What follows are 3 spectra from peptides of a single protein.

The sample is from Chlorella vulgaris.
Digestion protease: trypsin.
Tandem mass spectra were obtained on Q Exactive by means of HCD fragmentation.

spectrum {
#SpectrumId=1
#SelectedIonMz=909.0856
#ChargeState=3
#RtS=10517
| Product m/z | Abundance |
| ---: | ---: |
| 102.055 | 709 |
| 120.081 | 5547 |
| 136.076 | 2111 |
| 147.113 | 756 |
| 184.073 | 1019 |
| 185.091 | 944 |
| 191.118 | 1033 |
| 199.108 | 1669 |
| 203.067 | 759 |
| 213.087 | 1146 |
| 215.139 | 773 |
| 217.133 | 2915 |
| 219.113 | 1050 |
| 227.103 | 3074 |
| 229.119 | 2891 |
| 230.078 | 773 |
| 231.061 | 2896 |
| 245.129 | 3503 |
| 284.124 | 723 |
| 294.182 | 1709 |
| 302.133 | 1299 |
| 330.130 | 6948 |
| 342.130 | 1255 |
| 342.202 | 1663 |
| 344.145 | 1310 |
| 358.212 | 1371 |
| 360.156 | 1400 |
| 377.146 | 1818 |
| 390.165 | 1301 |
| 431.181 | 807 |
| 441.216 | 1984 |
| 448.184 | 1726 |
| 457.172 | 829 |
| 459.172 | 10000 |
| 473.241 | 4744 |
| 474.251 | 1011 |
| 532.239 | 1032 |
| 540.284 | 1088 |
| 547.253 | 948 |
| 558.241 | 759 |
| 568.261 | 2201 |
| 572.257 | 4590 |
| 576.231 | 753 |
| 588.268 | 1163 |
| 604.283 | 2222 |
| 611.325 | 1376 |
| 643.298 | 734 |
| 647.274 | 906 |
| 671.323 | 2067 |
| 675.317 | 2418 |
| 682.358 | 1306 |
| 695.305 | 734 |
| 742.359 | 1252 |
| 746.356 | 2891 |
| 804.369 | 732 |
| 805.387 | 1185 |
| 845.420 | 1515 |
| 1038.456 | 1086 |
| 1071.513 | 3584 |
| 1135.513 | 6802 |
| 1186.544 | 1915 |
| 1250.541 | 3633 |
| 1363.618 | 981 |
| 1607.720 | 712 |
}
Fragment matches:
459.172	b4
330.130	b3
1135.513	y9
120.081	imm. F
473.241	int(DPFI)
572.257	b5
1250.541	y10
1071.513	y9-CH4SO
245.129	int(PF)
227.103	int(PE)
217.133	int(PF-CO)
231.061	b2
229.119	int(VE)
746.356	y6
675.317	y5
604.283	y4
568.261	y9^2+
136.076	imm. Y
671.323	b6
441.216	y3
1186.544	y10-CH4SO
377.146	int(FND)
448.184	int(AFND)
294.182	y2
199.108	int(PE-CO)
342.202	int(VEI)
845.420	y7-CH4SO
360.156	int(DPF)
358.212	int(PFI)
344.145	int(DVE)
682.358	y6-CH4SO
390.165	int(PEY)
302.133	a3
342.130	int(DPE)
742.359	b7
213.087	int(DP)
540.284	y4-CH4SO
1038.456	y8
219.113	int(AF)
191.118	int(AF-CO)
532.239	int(PEYAA)
1363.618	y11
185.091	int(DP-CO)
431.181	a4
230.078	int(ND)
203.067	a2
147.113	y1
695.305	int(PEYAAY)
804.369	y13^2+
102.055	imm. E
Likeliest peptide: DDVEIVAFNDPFIDPEYAAYM[Oxidation]FK
Estimated confidence: 0.99

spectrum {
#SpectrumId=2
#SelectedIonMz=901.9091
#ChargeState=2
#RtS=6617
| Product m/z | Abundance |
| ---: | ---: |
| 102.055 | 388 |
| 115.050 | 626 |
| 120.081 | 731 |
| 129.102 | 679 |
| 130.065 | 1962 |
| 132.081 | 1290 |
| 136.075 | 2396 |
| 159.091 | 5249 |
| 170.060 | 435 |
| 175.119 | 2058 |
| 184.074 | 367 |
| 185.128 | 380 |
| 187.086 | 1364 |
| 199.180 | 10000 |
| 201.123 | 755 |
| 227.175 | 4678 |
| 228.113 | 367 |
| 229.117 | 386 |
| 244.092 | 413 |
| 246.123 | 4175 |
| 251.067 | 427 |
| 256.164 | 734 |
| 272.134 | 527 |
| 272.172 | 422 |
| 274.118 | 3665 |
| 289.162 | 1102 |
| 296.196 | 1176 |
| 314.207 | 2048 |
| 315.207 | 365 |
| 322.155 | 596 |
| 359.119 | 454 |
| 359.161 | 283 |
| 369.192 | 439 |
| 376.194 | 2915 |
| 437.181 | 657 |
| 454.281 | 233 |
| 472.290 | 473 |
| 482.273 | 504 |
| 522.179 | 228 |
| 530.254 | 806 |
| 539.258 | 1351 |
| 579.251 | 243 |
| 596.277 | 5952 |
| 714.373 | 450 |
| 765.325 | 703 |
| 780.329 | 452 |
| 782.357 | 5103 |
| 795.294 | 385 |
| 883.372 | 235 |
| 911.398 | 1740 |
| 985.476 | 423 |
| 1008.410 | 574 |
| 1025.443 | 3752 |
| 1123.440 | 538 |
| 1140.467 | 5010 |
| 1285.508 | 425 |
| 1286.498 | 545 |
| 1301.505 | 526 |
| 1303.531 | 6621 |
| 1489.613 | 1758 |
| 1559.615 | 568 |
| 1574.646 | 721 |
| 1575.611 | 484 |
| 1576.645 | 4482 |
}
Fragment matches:
199.180	a2
1303.531	y10
596.277	y5
159.091	imm. W
782.357	y6
1140.467	y9
227.175	b2
1576.645	y12
246.123	int(SW-CO)
1025.443	y8
274.118	int(SW)
376.194	y3
136.075	imm. Y
175.119	y1
314.207	b3
1489.613	y11
911.398	y7
539.258	y4
296.196	b3-H2O
289.162	y2
201.123	int(IS)
765.325	y6-NH3
437.181	int(SWY)
1008.410	y8-NH3
1559.615	y12-NH3
1286.498	y10-NH3
1123.440	y9-NH3
272.134	y2-NH3
482.273	b4-H2O
359.119	int(DNE)
244.092	int(NE)
102.055	imm. E
579.251	y5-NH3
522.179	int(YDNE)
Likeliest peptide: LISWYDNEWGYSNR
Estimated confidence: 0.99

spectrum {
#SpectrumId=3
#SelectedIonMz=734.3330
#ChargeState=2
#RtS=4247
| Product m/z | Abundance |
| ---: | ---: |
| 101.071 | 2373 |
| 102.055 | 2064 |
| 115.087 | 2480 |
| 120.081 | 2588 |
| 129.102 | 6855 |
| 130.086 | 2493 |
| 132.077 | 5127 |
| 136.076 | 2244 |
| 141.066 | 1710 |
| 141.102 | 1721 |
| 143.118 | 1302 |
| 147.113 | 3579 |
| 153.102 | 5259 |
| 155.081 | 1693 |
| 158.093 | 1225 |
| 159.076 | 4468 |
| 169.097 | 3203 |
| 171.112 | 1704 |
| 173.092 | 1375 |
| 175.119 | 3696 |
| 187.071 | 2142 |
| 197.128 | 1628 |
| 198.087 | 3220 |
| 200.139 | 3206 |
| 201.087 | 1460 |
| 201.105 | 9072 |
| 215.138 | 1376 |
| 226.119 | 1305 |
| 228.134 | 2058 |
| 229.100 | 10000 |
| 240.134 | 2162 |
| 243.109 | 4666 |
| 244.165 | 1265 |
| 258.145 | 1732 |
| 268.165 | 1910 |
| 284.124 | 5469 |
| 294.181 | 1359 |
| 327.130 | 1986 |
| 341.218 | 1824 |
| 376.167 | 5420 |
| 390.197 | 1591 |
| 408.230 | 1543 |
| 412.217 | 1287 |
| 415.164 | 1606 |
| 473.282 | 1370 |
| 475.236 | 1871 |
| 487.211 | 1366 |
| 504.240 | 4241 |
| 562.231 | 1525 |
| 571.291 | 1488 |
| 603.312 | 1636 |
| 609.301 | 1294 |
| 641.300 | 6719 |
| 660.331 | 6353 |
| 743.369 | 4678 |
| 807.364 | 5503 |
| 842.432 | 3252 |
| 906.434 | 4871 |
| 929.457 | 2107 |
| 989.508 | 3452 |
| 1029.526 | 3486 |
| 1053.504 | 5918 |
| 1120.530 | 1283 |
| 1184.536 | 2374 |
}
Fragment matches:
129.102	y1-H2O
641.300	y11^2+
660.331	y6
1053.504	y9
807.364	y7
284.124	b3
376.167	int(PMF)
906.434	y8
743.369	y7-CH4SO
159.076	a2
504.240	y4
147.113	y1
989.508	y9-CH4SO
842.432	y8-CH4SO
120.081	imm. F
130.086	y1-NH3
1184.536	y10
187.071	b2
102.055	imm. E
475.236	int(PMFV)
258.145	y2-H2O
603.312	y5
415.164	b4
390.197	y3
562.231	b5
487.211	y4-NH3
609.301	y11-CH4SO^2+
Likeliest peptide: DAPMFVM[Oxidation]GVNNEK
Estimated confidence: 0.99

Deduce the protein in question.
Glyceraldehyde-3-phosphate dehydrogenase (D9Q98_008926, A0A9D4YTN3).

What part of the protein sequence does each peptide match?
DDVEIVAFNDPFIDPEYAAYMFK (26-48), DAPMFVMGVNNEK (127-139), LISWYDNEWGYSNR (312-325).

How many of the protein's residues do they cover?
Coverage 15% (50/337 residues).